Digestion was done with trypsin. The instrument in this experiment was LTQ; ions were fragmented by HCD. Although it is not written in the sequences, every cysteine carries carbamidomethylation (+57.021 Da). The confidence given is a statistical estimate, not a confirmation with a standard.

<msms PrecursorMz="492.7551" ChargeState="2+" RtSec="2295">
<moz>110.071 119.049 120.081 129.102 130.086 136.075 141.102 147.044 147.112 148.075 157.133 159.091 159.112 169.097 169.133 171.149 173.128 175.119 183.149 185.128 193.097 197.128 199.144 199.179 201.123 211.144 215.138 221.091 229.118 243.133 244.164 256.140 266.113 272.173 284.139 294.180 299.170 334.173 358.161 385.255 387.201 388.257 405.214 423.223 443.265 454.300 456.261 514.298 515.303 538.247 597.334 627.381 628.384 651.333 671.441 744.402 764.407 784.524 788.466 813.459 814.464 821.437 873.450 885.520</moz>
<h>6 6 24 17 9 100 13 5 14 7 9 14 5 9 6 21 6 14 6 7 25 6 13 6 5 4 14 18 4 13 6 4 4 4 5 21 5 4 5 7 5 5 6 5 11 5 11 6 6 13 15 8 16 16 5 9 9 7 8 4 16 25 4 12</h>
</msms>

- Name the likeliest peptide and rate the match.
    YGLIDEFK [very strong]

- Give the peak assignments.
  {"147.112": "y_1", "294.180": "y_2", "423.223": "y_3", "538.247": "y_4", "651.333": "y_5", "821.437": "y_7", "221.091": "b_2", "334.173": "b_3", "129.102": "y_1-H2O", "130.086": "y_1-NH3", "405.214": "y_3-H2O", "193.097": "a_2", "201.123": "internal ID-CO", "229.118": "internal ID", "358.161": "internal IDE", "120.081": "imm. F", "136.075": "imm. Y"}
Further peaks fit a co-eluting peptide: APWLEPLR [z=2] - b_2 169.097, y_1 175.119, y_3 385.255, y_4 514.298, y_5 627.381, y_6 813.459